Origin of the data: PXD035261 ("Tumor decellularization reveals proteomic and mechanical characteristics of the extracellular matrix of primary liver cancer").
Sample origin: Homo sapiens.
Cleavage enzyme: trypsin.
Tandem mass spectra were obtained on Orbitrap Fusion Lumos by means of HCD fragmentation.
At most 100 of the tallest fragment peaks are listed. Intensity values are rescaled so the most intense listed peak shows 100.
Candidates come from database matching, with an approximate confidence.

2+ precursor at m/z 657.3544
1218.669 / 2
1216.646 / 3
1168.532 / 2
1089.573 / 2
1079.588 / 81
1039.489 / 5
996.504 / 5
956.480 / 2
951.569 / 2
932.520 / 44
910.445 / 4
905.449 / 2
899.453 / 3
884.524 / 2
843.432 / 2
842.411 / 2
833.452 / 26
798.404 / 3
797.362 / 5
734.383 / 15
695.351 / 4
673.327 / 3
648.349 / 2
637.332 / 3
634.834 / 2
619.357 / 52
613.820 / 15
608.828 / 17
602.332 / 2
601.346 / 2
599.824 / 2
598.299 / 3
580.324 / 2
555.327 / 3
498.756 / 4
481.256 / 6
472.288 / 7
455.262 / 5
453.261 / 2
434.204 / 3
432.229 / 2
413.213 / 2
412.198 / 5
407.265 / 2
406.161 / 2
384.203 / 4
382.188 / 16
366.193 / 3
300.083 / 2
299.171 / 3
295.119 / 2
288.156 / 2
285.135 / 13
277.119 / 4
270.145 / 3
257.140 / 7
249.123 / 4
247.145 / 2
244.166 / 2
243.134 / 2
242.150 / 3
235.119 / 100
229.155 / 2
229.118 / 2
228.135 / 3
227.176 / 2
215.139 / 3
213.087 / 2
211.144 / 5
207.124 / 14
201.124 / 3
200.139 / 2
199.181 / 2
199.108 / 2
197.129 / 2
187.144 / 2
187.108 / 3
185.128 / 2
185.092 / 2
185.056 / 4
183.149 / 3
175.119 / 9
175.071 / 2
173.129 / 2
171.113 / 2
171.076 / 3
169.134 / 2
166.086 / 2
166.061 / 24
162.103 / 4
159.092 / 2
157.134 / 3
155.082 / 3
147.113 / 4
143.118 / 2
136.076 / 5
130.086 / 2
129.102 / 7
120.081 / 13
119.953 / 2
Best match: PHFVVDFPLSR (secure)
Chemical formula: C63H92N16O15
Theoretical neutral mass: 1312.6928 Da
Bonds covered: 8 of 10
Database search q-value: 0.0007
Taxon: Homo sapiens
Measured neutral mass: 1312.694 Da
Termini: one end was not made by the enzyme
Order not shown by the fragments: P8-S10
Interpreted peaks: 235.12: b2+, 1079.59: y9+, 619.36: y5+, 932.52: y8+, 833.45: y7+, 608.83: y10++, 382.19: b3+, 734.38: y6+, 207.12: a2+, 285.14: HF internal, 120.08: imm F, 175.12: y1+, 472.29: y4+, 257.14: HF-CO internal, 481.26: b4+, 455.26: y4-NH3+, 211.14: PL internal, 384.20: HFV internal, 695.35: b6+, 1216.65: y10+, 183.15: PL-CO internal, 201.12: LS internal, 580.32: b5+, 602.33: y5-NH3+, 648.35: precursor-H2O++, 453.26: a4+, 247.15: FV internal, 599.82: y10-H2O++, 601.35: y5-H2O+, 173.13: LS-CO internal